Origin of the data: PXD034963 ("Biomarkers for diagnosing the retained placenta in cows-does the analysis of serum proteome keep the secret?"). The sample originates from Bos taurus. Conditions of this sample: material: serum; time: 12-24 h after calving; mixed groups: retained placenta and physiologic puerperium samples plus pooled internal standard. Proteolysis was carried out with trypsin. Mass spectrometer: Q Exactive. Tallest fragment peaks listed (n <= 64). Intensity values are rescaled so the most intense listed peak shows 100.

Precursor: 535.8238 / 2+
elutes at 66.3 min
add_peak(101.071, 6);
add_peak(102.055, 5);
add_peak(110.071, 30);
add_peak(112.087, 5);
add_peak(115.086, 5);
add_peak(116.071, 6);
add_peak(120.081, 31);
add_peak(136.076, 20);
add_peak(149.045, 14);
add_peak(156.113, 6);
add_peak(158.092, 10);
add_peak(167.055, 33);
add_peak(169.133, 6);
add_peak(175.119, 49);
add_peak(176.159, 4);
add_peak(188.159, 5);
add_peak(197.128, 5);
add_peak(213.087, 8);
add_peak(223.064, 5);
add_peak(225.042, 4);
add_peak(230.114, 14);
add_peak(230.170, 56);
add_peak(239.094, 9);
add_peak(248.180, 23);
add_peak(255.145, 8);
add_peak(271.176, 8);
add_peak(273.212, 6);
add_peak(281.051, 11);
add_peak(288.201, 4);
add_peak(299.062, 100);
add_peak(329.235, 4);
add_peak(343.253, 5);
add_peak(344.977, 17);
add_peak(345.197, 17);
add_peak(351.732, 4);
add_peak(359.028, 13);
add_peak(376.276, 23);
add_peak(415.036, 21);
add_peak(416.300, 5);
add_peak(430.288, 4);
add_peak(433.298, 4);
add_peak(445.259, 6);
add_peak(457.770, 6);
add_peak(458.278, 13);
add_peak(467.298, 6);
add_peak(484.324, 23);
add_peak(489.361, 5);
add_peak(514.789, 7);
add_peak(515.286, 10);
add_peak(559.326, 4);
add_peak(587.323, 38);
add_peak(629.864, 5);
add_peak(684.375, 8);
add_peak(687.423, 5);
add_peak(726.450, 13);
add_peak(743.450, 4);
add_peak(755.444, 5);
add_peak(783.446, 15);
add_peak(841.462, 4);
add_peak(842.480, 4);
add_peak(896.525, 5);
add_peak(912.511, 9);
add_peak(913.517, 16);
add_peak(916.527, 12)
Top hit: [+229.1629]-DLEPVLR
Certainty: 0.99
Other contenders: none in contention
Matched intensity: 35% | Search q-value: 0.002 | Specificity: one end was not made by the enzyme | Stretches of unproven order: none
Fragment annotation: 102.055 [imm E], 112.087 [imm R-NH3], 158.092 [y1-NH3], 175.119 [y1], 230.170 [whole tag], 271.176 [y2-NH3], 288.201 [y2], 345.197 [b1], 430.288 [a2], 458.278 [b2], 467.298 [y4-NH3], 484.324 [y4], 559.326 [a3], 587.323 [b3], 684.375 [b4], 726.450 [y6], 755.444 [a5], 783.446 [b5], 896.525 [b6]